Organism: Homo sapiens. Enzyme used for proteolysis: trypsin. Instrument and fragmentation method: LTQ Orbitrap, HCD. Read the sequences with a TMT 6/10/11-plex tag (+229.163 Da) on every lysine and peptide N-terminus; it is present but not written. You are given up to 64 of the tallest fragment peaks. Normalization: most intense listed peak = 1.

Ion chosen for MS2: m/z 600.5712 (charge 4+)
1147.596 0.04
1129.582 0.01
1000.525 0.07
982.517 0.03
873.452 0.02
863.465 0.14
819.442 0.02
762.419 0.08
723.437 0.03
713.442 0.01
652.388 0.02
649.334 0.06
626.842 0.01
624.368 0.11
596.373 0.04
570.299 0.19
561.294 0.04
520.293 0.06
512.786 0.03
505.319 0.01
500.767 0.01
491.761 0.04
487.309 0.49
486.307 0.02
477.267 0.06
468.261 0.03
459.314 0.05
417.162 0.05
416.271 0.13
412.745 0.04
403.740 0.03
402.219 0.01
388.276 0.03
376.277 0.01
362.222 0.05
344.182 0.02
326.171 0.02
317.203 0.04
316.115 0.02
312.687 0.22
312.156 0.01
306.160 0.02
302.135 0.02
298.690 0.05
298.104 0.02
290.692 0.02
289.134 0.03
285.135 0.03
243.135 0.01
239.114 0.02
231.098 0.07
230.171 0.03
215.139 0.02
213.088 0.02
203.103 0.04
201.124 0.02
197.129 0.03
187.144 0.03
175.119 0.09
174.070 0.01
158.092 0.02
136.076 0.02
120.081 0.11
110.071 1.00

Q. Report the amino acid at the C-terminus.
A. R (arginine).

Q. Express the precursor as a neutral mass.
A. 2398.256 Da, calculated as (m/z − 1.00728) × 4.

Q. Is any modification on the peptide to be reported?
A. No, there is none to report.

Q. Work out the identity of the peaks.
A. 175.119 y1 +R, 306.160 y2 +M, 520.293 y4 +TL, 649.334 y5 +E, 762.419 y6 +I, 863.465 y7 +T, 1000.525 y8 +H, 500.767 y8²⁺, 1147.596 y9 +F, 317.203 b1 +S, 416.271 b2 +V, 487.309 b3 +A, 624.368 b4 +H, 312.687 b4²⁺, 723.437 b5 +V, 362.222 b5²⁺, 412.745 b6²⁺ +T, 477.267 b7²⁺ +E, 512.786 b8²⁺ +A, 570.299 b9²⁺ +D, 626.842 b10²⁺ +L, 158.092 y1-NH3, 289.134 y2-NH3, 402.219 y3-NH3, 982.517 y8-H2O, 491.761 y8-H2O²⁺, 1129.582 y9-H2O, 403.740 b6-H2O²⁺, 468.261 b7-H2O²⁺, 561.294 b9-H2O²⁺, 388.276 a2, 459.314 a3, 596.373 a4, 187.144 int(TI-CO), 197.129 int(TI-H2O), 201.124 int(VT), 203.103 int(TE-CO), 213.088 int(TE-H2O), 215.139 int(TI), 231.098 int(TE), 239.114 int(HT), 243.135 int(IE), 285.135 int(FH), 298.104 int(EAD-H2O), 302.135 int(TEA), 316.115 int(EAD), 326.171 int(TIE-H2O), 344.182 int(TIE), 417.162 int(TEAD), 110.071 H immonium, 120.081 F immonium, 230.171 whole tag

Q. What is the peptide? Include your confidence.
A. SVAHVTEADLFHTIETLMR 99%

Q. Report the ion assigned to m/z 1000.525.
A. What appears at m/z 1000.525 is y8, namely the last 8 residues (HTIETLMR), charge 1+.